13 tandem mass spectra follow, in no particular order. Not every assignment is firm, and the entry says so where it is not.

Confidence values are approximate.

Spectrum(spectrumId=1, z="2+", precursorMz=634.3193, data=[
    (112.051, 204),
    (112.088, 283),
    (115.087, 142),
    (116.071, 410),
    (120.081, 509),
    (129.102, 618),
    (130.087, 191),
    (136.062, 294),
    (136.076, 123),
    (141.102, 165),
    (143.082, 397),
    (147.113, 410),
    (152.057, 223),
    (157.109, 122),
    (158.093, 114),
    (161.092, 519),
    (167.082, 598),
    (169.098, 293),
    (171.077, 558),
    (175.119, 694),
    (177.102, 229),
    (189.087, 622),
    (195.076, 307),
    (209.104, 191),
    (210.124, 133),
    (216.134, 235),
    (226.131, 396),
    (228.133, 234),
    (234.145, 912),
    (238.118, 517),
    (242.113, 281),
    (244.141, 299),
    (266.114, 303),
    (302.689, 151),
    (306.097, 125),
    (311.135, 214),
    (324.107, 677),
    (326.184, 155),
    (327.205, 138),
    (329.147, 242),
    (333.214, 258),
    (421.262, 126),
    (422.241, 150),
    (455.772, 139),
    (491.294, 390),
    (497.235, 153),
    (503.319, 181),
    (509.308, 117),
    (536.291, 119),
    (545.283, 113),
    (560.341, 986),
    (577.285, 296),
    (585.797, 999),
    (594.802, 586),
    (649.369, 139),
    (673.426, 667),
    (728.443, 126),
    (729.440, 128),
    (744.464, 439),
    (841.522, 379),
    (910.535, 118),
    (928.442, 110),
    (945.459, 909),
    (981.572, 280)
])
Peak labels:
147.113 → y(1)
234.145 → y(2)
333.214 → y(3)
503.319 → y(5)
560.341 → y(6)
673.426 → y(7)
744.464 → y(8)
841.522 → y(9)
421.262 → y(9)(2+)
189.087 → b(2)
129.102 → y(1)-18
130.087 → y(1)-17
216.134 → y(2)-18
910.535 → y(10)-98
455.772 → y(10)-98(2+)
981.572 → y(11)-98
491.294 → y(11)-98(2+)
171.077 → b(2)-18
242.113 → b(3)-18
329.147 → b(4)-98
497.235 → b(6)-98
161.092 → a(2)
228.133 → int. IGG
327.205 → int. GGLV
509.308 → int. PAIGGL
First choice: STAS[Phospho]PAIGGLVSK
Posterior probability: 0.99

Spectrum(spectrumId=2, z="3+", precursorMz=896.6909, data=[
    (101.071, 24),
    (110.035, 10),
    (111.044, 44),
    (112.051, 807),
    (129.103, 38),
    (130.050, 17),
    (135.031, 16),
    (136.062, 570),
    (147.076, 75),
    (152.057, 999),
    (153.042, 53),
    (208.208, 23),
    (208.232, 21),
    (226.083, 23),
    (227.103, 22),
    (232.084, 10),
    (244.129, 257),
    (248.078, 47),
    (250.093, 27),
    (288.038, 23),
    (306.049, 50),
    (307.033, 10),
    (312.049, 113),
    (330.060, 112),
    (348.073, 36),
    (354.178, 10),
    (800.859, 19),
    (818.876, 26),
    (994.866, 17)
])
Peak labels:
147.076 → y(1)
244.129 → y(2)
130.050 → y(1)-17
227.103 → y(2)-17
354.178 → y(3)-18
101.071 → imm Q
First choice: ATQEDVEM[Oxidation]ANNDTDQET[Phospho]KAEQPQ
Posterior probability: 0.30
Could also be: ATQEDVEM[Oxidation]ANNDT[Phospho]DQETKAEQPQ, 0.20; AT[Phospho]QEDVEM[Oxidation]ANNDTDQETKAEQPQ, 0.10
These differ only in where the modification sits.

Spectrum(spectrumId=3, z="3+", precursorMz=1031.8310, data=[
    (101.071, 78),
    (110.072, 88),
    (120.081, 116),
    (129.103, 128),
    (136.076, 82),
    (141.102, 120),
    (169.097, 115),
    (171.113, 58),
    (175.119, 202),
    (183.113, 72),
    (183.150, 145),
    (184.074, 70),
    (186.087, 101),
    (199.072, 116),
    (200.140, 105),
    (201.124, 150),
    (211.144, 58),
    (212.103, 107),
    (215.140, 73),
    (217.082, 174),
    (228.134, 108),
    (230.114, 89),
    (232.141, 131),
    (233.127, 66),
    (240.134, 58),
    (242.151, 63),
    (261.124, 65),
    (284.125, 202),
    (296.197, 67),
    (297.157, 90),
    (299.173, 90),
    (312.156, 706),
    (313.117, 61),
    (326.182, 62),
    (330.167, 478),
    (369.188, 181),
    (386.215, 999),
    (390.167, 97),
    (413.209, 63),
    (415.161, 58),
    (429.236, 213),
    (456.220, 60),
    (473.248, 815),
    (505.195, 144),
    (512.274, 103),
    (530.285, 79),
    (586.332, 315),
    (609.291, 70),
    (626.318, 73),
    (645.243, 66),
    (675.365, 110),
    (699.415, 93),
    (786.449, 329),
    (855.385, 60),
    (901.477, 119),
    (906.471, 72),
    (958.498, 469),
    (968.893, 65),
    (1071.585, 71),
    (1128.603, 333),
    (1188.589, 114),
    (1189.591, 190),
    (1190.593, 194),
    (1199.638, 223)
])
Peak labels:
175.119 → y(1)
232.141 → y(2)
386.215 → y(4)
473.248 → y(5)
586.332 → y(6)
699.415 → y(7)
786.449 → y(8)
901.477 → y(9)
958.498 → y(10)
1071.585 → y(11)
1128.603 → y(12)
1199.638 → y(13)
217.082 → b(2)
330.167 → b(3)
429.236 → b(4)
530.285 → b(5)
369.188 → y(4)-17
456.220 → y(5)-17
199.072 → b(2)-18
312.156 → b(3)-18
512.274 → b(5)-18
626.318 → b(6)-18
171.113 → int. GL
183.113 → int. VT-18
183.150 → int. PI-28
186.087 → int. AN
200.140 → int. NL-28
201.124 → int. VT
211.144 → int. PI
212.103 → int. NP
215.140 → int. TL
228.134 → int. NL
233.127 → int. PY-28
242.151 → int. LAG
261.124 → int. PY
299.173 → int. IAN
390.167 → int. PYE
505.195 → int. PYED
136.076 → imm Y
First choice: DTLVTNPYEDAS[Phospho]PIANLAGLGDSLLSPGGR
Posterior probability: 0.90
Could also be: DTLVTNPY[Phospho]EDASPIANLAGLGDSLLSPGGR, 0.10
These differ only in where the modification sits.

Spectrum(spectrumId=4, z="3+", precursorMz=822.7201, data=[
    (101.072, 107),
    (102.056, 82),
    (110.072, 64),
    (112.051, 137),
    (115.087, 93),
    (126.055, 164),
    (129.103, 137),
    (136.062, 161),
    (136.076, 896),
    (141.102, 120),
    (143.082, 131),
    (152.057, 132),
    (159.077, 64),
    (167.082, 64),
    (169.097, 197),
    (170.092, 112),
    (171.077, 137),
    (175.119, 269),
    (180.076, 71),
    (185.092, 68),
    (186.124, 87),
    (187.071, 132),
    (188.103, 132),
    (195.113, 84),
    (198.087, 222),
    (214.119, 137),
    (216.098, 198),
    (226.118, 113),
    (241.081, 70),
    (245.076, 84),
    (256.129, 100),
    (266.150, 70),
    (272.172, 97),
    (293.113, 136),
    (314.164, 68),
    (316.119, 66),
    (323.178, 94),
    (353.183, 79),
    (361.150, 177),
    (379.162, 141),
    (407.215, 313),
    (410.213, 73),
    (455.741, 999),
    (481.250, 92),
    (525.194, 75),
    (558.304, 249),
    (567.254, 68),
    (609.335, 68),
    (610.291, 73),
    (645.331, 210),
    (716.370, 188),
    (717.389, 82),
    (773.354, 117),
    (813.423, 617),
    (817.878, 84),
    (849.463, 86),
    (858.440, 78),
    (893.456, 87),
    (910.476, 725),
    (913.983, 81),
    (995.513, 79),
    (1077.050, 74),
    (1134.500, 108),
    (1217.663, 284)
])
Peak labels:
175.119 → y(1)
558.304 → y(5)
645.331 → y(6)
716.370 → y(7)
813.423 → y(8)
407.215 → y(8)(2+)
910.476 → y(9)
455.741 → y(9)(2+)
1217.663 → y(12)
609.335 → y(12)(2+)
216.098 → b(2)
379.162 → b(3)
314.164 → y(6)-18(2+)
893.456 → y(9)-17
849.463 → y(17)-98(2+)
913.983 → y(18)-98(2+)
995.513 → y(19)-98(2+)
1077.050 → y(20)-98(2+)
198.087 → b(2)-18
361.150 → b(3)-18
525.194 → b(4)-17
101.072 → a(1)
188.103 → a(2)
141.102 → int. PA-28
159.077 → int. AS
167.082 → int. SP-18
169.097 → int. PA
185.092 → int. SP
195.113 → int. PP
256.129 → int. ASP
266.150 → int. PPA
293.113 → int. YE
353.183 → int. PPAS
102.056 → imm E
136.076 → imm Y
First choice: QSYYEASPRS[Phospho]PPLPPASPSAQR
Posterior probability: 0.60
Could also be: QSYYEAS[Phospho]PRSPPLPPASPSAQR, 0.35
These differ only in where the modification sits.

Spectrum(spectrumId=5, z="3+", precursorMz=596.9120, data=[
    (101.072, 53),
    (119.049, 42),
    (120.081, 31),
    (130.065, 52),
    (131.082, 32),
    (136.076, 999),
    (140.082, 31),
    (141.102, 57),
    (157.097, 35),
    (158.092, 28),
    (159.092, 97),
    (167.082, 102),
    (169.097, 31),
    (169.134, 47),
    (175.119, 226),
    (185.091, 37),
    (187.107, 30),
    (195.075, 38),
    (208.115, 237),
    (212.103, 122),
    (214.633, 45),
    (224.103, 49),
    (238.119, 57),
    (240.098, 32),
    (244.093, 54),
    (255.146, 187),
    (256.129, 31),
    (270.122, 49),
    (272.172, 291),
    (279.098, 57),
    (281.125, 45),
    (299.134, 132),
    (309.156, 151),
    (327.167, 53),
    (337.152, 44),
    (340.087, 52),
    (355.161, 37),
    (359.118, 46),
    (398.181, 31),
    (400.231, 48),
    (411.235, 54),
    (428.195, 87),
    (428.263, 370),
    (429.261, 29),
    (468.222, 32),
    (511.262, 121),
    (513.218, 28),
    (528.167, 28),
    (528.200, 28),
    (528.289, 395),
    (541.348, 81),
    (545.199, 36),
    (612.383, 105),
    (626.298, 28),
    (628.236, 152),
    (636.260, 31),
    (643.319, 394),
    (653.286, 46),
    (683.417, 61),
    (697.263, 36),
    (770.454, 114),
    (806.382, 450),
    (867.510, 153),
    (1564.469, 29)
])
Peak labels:
175.119 → y(1)
272.172 → y(2)
400.231 → y(3)
528.289 → y(4)
643.319 → y(5)
806.382 → y(6)
340.087 → b(3)
158.092 → y(1)-17
255.146 → y(2)-17
511.262 → y(4)-17
428.195 → b(4)-98
244.093 → int. QD
279.098 → int. YD
359.118 → int. QDD
545.199 → int. WQDD
101.072 → imm Q
136.076 → imm Y
159.092 → imm W
First choice: AS[Phospho]TWQDDVYDQQPR
Posterior probability: 0.65
Could also be: AST[Phospho]WQDDVYDQQPR, 0.35
These differ only in where the modification sits.

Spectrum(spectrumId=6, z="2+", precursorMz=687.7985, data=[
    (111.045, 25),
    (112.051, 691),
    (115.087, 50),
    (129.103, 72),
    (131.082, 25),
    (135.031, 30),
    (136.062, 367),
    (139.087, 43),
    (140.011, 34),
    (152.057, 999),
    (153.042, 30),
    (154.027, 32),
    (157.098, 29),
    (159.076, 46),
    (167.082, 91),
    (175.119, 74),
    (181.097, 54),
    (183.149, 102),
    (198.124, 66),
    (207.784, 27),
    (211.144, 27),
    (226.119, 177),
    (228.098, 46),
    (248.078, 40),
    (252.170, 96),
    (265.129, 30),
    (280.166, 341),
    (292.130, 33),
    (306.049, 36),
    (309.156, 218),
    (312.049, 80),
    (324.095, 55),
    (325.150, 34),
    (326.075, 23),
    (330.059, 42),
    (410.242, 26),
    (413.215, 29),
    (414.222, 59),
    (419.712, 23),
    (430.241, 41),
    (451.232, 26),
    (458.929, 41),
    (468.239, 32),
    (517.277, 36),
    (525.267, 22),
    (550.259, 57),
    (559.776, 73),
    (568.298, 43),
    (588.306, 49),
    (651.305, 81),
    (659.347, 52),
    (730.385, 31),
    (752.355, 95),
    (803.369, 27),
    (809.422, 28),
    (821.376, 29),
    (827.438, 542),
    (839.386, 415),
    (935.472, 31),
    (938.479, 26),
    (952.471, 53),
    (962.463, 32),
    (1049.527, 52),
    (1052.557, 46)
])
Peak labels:
175.119 → y(1)
550.259 → y(5)
651.305 → y(6)
752.355 → y(7)
839.386 → y(8)
952.471 → y(9)
1049.527 → y(10)
525.267 → y(10)(2+)
159.076 → b(2)
326.075 → b(3)
821.376 → y(8)-18
559.776 → y(11)-98(2+)
228.098 → b(3)-98
325.150 → b(4)-98
131.082 → a(2)
First choice: SAS[Phospho]PISTTSSSNR
Posterior probability: 0.98

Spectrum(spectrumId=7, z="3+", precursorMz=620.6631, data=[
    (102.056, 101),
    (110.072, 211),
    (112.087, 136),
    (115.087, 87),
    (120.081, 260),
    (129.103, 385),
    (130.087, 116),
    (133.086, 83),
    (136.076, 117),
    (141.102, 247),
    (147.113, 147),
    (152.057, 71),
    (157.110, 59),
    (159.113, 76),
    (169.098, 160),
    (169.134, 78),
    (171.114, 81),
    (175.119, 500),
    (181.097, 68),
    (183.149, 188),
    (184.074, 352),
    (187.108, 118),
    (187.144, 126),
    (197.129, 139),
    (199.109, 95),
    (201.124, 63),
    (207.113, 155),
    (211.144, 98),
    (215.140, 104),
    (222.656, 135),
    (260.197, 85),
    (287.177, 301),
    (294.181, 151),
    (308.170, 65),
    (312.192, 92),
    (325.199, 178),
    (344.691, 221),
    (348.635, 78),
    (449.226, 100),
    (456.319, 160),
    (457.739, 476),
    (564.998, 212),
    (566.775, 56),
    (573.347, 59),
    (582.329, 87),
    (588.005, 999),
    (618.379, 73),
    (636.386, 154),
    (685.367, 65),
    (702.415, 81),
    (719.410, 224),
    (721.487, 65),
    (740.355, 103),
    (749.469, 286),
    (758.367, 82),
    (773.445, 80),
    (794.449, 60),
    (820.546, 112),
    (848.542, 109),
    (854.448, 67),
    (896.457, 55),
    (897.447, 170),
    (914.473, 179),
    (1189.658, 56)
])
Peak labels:
175.119 → y(1)
222.656 → y(3)(2+)
573.347 → y(4)
287.177 → y(4)(2+)
344.691 → y(5)(2+)
914.473 → y(7)
457.739 → y(7)(2+)
719.410 → y(12)(2+)
564.998 → y(14)(3+)
157.110 → y(1)-18
896.457 → y(7)-18
897.447 → y(7)-17
449.226 → y(7)-17(2+)
169.098 → b(2)-98
325.199 → b(3)-98
636.386 → b(6)-98
749.469 → b(7)-98
848.542 → b(8)-98
1189.658 → b(11)-98
794.449 → b(14)-98(2+)
588.005 → p-98(3+)
169.134 → int. VP-28
183.149 → int. PL-28
187.144 → int. LT-28
197.129 → int. VP
211.144 → int. PL
215.140 → int. LT
294.181 → int. PLT-18
312.192 → int. PLT
740.355 → int. PEDELR
102.056 → imm E
112.087 → imm R-17
First choice: S[Phospho]VRPLTLVPEDELRR
Posterior probability: 0.99

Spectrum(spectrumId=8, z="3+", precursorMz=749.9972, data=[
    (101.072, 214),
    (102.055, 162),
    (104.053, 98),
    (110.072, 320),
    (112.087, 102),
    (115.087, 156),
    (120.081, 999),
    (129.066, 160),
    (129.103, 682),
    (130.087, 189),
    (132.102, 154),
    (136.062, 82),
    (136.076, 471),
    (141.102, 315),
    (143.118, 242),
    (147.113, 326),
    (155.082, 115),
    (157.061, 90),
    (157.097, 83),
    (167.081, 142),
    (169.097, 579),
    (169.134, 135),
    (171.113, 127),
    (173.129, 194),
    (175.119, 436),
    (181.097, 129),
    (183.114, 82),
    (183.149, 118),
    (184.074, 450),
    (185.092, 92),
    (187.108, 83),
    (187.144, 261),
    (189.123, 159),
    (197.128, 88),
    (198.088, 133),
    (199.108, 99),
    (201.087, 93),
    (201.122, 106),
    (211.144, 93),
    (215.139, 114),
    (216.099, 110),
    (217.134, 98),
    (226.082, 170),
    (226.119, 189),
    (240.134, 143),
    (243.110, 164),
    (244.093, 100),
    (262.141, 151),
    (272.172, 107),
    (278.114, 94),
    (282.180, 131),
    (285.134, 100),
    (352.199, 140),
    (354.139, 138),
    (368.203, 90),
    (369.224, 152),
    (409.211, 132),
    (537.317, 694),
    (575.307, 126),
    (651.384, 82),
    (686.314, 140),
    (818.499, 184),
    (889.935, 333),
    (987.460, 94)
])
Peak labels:
147.113 → y(1)
262.141 → y(2)
409.211 → y(3)
686.314 → y(6)
987.460 → y(9)
889.935 → y(16)(2+)
129.103 → y(1)-18
130.087 → y(1)-17
157.061 → b(2)-98
244.093 → b(3)-98
226.119 → int. AGP
278.114 → int. GGY
368.203 → int. PNR
101.072 → imm Q
112.087 → imm R-17
120.081 → imm F
136.076 → imm Y
First choice: SS[Phospho]SQPNRPQQAGPFGGYFDK
Posterior probability: 0.50
Could also be: S[Phospho]SSQPNRPQQAGPFGGYFDK, 0.25; SSS[Phospho]QPNRPQQAGPFGGYFDK, 0.15
These differ only in where the modification sits.

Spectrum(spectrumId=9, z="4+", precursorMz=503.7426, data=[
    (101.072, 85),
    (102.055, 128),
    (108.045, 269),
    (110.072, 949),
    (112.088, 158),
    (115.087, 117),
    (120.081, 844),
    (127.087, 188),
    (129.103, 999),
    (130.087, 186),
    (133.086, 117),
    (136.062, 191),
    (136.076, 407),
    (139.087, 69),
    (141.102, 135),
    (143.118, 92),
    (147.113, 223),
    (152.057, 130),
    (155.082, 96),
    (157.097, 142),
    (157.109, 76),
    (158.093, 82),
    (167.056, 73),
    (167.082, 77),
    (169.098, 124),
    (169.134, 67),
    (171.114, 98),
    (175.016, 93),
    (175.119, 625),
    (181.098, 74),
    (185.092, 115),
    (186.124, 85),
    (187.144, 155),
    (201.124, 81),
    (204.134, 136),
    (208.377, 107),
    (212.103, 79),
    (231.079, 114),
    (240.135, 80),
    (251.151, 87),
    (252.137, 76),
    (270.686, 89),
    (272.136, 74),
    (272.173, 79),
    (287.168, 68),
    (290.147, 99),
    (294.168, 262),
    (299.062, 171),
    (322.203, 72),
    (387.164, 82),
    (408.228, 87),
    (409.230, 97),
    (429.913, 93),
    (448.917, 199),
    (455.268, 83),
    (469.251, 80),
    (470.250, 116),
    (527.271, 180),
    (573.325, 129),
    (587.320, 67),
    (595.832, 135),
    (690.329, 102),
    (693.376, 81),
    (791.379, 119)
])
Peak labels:
175.119 → y(1)
527.271 → y(4)
690.329 → y(5)
791.379 → y(6)
294.168 → b(2)
157.109 → y(1)-18
158.093 → y(1)-17
573.325 → b(5)-98
287.168 → b(5)-98(2+)
110.072 → imm H
112.088 → imm R-17
136.076 → imm Y
First choice: RHPLS[Phospho]PTPSPATYNTHR
Posterior probability: 0.75
Could also be: RHPLSPTPS[Phospho]PATYNTHR, 0.05; RHPLSPT[Phospho]PSPATYNTHR, 0.05
These differ only in where the modification sits.

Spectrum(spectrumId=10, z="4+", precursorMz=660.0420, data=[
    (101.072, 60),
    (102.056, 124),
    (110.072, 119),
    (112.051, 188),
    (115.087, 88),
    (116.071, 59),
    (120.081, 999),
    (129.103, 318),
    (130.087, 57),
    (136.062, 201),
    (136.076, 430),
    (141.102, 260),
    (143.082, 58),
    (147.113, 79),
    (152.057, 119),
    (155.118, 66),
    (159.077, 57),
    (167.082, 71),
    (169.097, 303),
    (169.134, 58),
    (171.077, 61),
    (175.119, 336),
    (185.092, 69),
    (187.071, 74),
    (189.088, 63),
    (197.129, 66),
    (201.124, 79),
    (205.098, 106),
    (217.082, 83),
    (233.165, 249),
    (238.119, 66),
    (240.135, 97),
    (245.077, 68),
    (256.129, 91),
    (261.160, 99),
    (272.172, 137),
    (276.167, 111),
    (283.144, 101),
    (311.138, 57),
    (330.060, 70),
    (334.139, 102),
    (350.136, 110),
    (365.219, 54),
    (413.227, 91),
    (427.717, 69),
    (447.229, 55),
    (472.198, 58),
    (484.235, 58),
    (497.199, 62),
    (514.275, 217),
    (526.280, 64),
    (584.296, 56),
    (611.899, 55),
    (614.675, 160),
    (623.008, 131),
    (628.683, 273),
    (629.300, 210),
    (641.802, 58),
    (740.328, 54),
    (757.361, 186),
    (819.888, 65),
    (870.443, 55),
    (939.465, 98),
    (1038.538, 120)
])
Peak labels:
175.119 → y(1)
276.167 → y(2)
413.227 → y(3)
514.275 → y(4)
629.300 → y(5)
870.443 → y(7)
261.160 → b(2)
447.229 → b(4)
757.361 → b(6)
740.328 → y(6)-17
939.465 → y(8)-98
1038.538 → y(9)-98
584.296 → y(10)-98(2+)
641.802 → y(11)-98(2+)
819.888 → y(15)-98(2+)
233.165 → a(2)
141.102 → int. PA-28
159.077 → int. AS
167.082 → int. SP-18
169.097 → int. PA
171.077 → int. ST-18
185.092 → int. SP
187.071 → int. GE
189.088 → int. ST
205.098 → int. FG
217.082 → int. TD
238.119 → int. SPA-18
245.077 → int. DE
256.129 → int. SPA
283.144 → int. YF-28
311.138 → int. YF
334.139 → int. FGE
350.136 → int. GEY
101.072 → imm Q
102.056 → imm E
110.072 → imm H
120.081 → imm F
136.076 → imm Y
First choice: IFGEYFGSPASTDEVS[Phospho]LQDTHTR
Posterior probability: 0.98

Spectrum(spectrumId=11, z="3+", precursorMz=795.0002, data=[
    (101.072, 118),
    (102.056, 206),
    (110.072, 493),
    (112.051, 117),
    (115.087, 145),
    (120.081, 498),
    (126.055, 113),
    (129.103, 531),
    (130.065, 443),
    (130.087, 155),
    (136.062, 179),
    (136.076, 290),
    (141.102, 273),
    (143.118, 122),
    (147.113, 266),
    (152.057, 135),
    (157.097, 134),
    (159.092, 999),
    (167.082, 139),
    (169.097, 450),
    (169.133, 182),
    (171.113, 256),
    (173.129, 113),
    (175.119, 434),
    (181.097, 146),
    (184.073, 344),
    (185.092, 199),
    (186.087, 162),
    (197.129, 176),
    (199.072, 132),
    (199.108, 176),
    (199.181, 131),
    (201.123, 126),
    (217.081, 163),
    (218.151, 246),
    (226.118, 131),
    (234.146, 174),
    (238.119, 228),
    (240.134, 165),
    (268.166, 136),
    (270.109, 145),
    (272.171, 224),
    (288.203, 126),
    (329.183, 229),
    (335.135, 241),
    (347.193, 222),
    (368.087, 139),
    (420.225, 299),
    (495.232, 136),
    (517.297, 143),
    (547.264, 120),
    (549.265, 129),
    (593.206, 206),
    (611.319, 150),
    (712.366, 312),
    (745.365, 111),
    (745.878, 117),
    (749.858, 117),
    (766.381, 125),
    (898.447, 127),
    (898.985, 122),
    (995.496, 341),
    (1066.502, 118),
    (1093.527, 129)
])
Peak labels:
147.113 → y(1)
234.146 → y(2)
420.225 → y(3)
766.381 → y(7)
1093.527 → y(10)
547.264 → y(10)(2+)
129.103 → y(1)-18
130.087 → y(1)-17
102.056 → imm E
120.081 → imm F
159.092 → imm W
First choice: TSFDDGNSLWS[Phospho]PTESSATWSK
Posterior probability: 0.65
Could also be: TSFDDGNS[Phospho]LWSPTESSATWSK, 0.15; TS[Phospho]FDDGNSLWSPTESSATWSK, 0.05
These differ only in where the modification sits.

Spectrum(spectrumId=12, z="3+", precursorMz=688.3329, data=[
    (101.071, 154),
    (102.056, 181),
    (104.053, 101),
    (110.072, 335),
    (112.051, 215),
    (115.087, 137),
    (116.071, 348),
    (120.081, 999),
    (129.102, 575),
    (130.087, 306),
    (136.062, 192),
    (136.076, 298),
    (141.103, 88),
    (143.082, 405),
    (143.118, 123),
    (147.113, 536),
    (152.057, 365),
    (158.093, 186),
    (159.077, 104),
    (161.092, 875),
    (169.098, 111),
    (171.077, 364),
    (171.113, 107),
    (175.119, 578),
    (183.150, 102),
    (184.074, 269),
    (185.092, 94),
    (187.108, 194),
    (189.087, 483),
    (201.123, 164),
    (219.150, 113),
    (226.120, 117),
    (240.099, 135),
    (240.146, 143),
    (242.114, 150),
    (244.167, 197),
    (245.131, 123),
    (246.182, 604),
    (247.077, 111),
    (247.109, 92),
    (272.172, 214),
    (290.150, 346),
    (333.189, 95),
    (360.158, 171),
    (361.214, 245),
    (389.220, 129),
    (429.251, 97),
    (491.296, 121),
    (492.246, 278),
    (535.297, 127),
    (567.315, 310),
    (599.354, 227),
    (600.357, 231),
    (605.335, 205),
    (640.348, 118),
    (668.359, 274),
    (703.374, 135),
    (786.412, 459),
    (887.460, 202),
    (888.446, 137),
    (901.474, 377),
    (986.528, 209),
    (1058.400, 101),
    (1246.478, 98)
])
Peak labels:
175.119 → y(1)
491.296 → y(4)
703.374 → y(6)
901.474 → y(8)
668.359 → y(12)(2+)
189.087 → b(2)
158.093 → y(1)-17
786.412 → y(7)-18
171.077 → b(2)-18
161.092 → a(2)
110.072 → imm H
First choice: TSSTAS[Phospho]IPLSHPTPDTSKR
Posterior probability: 0.50
Could also be: TSST[Phospho]ASIPLSHPTPDTSKR, 0.15; TSS[Phospho]TASIPLSHPTPDTSKR, 0.15
These differ only in where the modification sits.

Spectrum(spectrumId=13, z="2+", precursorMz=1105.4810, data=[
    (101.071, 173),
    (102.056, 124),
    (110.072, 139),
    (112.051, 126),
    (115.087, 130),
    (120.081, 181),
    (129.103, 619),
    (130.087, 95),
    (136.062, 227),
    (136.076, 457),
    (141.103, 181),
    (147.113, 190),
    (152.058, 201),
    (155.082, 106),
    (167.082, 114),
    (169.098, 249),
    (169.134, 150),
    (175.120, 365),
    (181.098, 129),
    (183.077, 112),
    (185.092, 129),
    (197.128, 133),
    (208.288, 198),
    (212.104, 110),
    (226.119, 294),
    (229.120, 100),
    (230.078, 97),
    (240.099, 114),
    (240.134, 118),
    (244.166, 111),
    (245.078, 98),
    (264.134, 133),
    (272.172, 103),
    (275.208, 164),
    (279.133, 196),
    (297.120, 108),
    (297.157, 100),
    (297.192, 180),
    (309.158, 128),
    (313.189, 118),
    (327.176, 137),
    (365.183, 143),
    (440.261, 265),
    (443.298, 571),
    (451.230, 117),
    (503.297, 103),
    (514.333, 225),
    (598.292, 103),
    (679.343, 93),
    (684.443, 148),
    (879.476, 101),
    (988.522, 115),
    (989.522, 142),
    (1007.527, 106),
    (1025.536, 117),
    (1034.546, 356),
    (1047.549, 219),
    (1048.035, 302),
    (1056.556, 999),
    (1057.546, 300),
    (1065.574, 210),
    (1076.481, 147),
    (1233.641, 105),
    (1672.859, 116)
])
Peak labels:
147.113 → y(1)
275.208 → y(2)
443.298 → y(4)
514.333 → y(5)
684.443 → y(7)
129.103 → y(1)-18
130.087 → y(1)-17
183.077 → b(2)-18
297.120 → b(3)-18
102.056 → a(1)
First choice: EANDEDNDEDS[Phospho]VLGLAPAKK
Posterior probability: 0.90

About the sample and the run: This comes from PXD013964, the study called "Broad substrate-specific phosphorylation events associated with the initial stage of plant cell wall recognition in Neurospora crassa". Organism(s): Neurospora crassa. Digested with trypsin. Note that the instrument was Q Exactive.